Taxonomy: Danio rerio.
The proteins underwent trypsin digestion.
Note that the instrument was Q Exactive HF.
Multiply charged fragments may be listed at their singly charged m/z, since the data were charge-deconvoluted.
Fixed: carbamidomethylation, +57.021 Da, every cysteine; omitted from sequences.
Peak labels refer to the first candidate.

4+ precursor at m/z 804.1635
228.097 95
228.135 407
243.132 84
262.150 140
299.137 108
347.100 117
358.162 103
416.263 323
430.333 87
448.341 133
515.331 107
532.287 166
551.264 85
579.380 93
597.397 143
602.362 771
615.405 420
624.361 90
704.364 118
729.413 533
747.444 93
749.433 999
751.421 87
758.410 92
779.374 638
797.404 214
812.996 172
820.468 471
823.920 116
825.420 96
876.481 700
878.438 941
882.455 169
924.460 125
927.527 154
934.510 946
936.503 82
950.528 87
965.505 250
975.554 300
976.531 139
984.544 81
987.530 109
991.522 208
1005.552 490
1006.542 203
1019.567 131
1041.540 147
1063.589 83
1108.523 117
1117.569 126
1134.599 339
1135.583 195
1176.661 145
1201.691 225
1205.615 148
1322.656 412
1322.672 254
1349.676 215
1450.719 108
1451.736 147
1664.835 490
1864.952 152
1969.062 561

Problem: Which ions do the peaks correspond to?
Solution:
  228.14 b2
  347.10 int(CEG)
  416.26 y3
  515.33 y4
  602.36 y5
  624.36 b13++
  704.36 b14++
  749.43 y6
  797.40 b16++
  820.47 y7
  823.92 b17-H2O++
  882.46 b18++
  924.46 y27+++
  934.51 y8
  987.53 y9-H2O
  1005.55 y9
  1063.59 b11
  1117.57 y10-NH3
  1134.60 y10
  1176.66 b12
  1205.62 y11
  1349.68 y13
  1450.72 y14
  1664.84 b17
  1864.95 b19

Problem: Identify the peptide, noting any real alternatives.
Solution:
#1 VQGTGSLVHALLACEGAVTGSAEANAFSVLQR | 0.99

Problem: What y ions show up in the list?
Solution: y3, y4, y5, y6, y7, y8, y9, y10, y11, y13, y14 and y27.